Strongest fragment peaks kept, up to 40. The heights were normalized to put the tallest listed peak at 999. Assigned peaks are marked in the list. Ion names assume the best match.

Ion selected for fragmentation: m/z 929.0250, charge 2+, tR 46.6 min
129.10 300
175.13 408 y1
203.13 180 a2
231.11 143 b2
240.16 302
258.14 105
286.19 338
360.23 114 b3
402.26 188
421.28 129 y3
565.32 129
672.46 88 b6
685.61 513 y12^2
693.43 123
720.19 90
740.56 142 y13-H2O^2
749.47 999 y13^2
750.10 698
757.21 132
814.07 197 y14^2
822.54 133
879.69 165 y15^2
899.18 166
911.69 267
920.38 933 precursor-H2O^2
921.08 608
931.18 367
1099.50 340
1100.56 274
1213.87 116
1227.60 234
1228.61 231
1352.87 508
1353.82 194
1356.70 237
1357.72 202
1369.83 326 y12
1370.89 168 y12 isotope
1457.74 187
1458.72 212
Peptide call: VMEKPSPLLVGREFVR [90%]
Modifications: none
Chemical formula: C84H141N23O22S
Calculated monoisotopic mass: 1856.0342 Da
Precursor mass error: +0.7 ppm
Cleavages seen: 7 of 15
Residues the ladder does not order: P5-S6, P7-E13, F14-V15

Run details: Biological source: Homo sapiens. The study asks which proteins associate with the CTP synthetase CTPS1. GFP-tagged CTPS1 or GFP alone was stably expressed in CTPS1-knockout HEK293T cells and pulled down with anti-GFP beads for interactor identification by LC-MS/MS, with four independent samples per bait. Sample conditions: strain: HEK293T; material: cells; extract: GFP-Trap immunoprecipitate, on-bead tryptic digest. The digestion used trypsin. Instrument: Orbitrap Fusion, HCD. Expect fragment mass errors of up to 0.5 m/z.